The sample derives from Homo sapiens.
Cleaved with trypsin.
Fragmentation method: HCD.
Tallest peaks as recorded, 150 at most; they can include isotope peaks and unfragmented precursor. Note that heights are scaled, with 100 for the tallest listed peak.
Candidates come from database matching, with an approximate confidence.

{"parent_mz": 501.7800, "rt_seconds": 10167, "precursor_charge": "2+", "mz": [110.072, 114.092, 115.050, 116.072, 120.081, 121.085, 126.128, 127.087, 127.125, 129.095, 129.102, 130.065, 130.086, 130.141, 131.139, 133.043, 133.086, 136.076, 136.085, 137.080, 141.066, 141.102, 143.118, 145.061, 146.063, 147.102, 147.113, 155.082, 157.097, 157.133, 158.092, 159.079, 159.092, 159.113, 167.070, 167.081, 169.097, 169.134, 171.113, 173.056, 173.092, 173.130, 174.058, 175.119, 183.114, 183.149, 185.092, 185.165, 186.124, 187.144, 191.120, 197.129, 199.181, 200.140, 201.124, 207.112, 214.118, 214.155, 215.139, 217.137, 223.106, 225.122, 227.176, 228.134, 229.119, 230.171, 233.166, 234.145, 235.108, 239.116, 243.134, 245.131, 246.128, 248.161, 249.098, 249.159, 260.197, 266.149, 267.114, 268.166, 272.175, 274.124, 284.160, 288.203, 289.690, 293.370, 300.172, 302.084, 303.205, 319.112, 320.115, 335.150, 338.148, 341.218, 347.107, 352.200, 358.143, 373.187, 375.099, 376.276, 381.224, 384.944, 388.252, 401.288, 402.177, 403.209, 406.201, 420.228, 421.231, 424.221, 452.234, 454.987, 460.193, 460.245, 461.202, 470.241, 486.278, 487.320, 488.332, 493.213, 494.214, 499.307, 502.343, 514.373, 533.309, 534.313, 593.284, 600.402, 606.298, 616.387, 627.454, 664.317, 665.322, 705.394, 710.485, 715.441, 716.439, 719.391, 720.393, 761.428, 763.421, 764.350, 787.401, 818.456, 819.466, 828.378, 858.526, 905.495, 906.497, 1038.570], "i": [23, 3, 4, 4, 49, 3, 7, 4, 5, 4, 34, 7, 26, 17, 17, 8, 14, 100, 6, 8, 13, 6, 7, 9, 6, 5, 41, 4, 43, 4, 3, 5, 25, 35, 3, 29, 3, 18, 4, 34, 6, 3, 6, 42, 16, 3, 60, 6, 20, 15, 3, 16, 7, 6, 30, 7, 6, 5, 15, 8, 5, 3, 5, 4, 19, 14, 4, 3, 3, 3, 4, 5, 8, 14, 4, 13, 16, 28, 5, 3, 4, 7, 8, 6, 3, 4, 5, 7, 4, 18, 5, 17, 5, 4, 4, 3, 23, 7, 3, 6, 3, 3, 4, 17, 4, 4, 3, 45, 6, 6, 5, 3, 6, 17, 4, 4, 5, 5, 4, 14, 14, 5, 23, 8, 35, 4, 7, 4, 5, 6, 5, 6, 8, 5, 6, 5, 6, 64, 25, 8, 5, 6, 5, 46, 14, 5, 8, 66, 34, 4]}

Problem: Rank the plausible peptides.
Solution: PSVWLC(cam)LK (highly likely)

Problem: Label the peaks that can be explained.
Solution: {"129.102": "y1-18", "130.086": "y1-17", "133.043": "imm. C(cam)", "147.113": "y1", "157.097": "a2", "159.092": "imm. W", "167.081": "b2-18", "185.092": "b2", "260.197": "y2", "266.149": "b3-18", "284.160": "b3", "373.187": "SVW internal", "420.228": "y3", "421.231": "y3 M+1", "452.234": "b4-18", "470.241": "b4", "533.309": "y4", "534.313": "y4 M+1", "719.391": "y5", "720.393": "y5 M+1", "818.456": "y6", "819.466": "y6 M+1", "905.495": "y7", "906.497": "y7 M+1"}